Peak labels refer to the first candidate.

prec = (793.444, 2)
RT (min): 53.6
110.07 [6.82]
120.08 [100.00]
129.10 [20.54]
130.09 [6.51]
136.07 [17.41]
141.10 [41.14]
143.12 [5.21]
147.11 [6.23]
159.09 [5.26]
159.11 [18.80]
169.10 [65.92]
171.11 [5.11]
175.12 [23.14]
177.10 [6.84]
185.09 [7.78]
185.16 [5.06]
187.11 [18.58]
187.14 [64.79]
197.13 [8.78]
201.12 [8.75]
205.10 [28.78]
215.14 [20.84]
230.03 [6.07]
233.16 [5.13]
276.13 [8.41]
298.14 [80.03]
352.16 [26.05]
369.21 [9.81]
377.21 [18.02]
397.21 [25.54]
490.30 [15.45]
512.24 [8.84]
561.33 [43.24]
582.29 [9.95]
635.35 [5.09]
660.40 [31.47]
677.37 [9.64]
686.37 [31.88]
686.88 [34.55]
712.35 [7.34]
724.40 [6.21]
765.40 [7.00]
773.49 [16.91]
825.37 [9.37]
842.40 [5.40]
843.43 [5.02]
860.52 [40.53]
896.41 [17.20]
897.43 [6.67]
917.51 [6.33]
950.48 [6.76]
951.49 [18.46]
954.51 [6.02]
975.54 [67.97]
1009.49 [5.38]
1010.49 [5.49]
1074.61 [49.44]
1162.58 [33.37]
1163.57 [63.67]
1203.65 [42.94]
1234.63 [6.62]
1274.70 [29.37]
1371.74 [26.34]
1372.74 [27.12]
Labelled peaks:
y_1: 175.12
a_2: 187.14
b_2-H2O: 197.13
b_2: 215.14
int(PAE): 298.14
y_3: 377.21
int(PAEV): 397.21
y_4: 490.30
int(PAEVD): 512.24
y_5: 561.33
y_6: 660.40
y_13-H2O^2+: 677.37
y_13^2+: 686.37
y_13^2+ 13C: 686.88
y_7: 773.49
y_8: 860.52
y_9: 975.54
y_10: 1074.61
y_11: 1203.65
y_12: 1274.70
y_13: 1371.74
y_13 13C: 1372.74
Sequence: TLPAEVDSLVALTTR [99%]
Elemental formula: C69H120N18O24; Monoisotopic mass: 1584.8723 Da; Bonds covered: 12 of 14; From protein: Uncharacterized protein (TGGT1_215220, S7W531); Location: 406-420; Species: Toxoplasma gondii; Measured neutral mass: 1584.873 Da; Stretches of unproven order: T1-L2

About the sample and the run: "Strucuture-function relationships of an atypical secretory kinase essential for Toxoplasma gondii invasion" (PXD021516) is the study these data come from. The sample was obtained from Toxoplasma gondii GT1. Peptides were generated by digestion with trypsin. Spectrometer: Q Exactive Plus.